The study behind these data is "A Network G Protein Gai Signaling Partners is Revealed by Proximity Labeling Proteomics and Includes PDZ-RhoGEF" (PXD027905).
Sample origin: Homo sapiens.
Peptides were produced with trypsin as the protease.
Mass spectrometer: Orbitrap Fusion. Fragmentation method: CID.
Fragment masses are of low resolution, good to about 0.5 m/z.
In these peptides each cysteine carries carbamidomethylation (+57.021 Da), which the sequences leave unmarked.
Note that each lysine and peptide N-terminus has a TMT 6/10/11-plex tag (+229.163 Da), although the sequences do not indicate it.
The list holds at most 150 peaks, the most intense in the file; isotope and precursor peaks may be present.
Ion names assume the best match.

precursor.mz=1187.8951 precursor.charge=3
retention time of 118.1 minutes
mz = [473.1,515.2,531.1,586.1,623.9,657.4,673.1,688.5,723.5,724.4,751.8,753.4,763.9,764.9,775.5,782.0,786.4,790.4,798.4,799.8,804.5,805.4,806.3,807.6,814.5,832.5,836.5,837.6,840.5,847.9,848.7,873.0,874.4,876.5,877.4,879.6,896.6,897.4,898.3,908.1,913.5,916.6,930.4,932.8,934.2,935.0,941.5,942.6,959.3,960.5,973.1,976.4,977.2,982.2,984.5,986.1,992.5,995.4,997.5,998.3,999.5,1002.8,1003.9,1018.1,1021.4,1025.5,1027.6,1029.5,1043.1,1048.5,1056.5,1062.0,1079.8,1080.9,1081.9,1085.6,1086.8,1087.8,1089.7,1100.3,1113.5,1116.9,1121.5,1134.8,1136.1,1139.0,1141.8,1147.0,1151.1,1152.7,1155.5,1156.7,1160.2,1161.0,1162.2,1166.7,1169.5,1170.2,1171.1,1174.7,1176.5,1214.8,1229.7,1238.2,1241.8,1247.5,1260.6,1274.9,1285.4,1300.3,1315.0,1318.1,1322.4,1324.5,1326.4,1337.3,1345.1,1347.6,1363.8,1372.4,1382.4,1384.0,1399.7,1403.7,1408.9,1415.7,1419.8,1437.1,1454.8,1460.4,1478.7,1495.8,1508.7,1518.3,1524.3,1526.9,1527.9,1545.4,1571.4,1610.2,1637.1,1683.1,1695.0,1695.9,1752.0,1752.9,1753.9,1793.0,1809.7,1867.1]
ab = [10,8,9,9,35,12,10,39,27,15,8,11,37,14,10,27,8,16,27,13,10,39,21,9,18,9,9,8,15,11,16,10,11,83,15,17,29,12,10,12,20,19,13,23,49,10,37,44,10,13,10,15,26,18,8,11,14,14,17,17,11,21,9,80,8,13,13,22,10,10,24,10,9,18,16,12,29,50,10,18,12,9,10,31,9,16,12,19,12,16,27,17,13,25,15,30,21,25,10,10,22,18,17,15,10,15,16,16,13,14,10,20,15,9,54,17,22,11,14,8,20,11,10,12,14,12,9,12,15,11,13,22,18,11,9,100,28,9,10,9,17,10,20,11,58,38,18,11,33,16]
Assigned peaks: 623.9 [b9++], 688.5 [b10++], 723.5 [y4], 724.4 [y4 M+1], 763.9 [y11++], 798.4 [b5], 805.4 [b12++], 836.5 [y5], 876.5 [y14++], 913.5 [b6], 934.2 [b15++], 999.5 [y6], 1018.1 [b17++], 1086.8 [y7], 1214.8 [y8], 1238.2 [b21++], 1382.4 [y23++], 1419.8 [b24++], 1526.9 [y11], 1527.9 [y11 M+1], 1695.0 [y13], 1695.9 [y13 M+1], 1752.0 [y14], 1752.9 [y14 M+1], 1809.7 [b14]
Best candidate: NSMHVDM(+15.99)ADEAYSIGPAPSQQSYLSMEK via the M+1 peak (confidence 90%)
Bonds covered: 13 of 27 | From protein: Methylcrotonoyl-CoA carboxylase subunit alpha, mitochondrial (MCCC1, Q96RQ3) | Protein positions: 85-112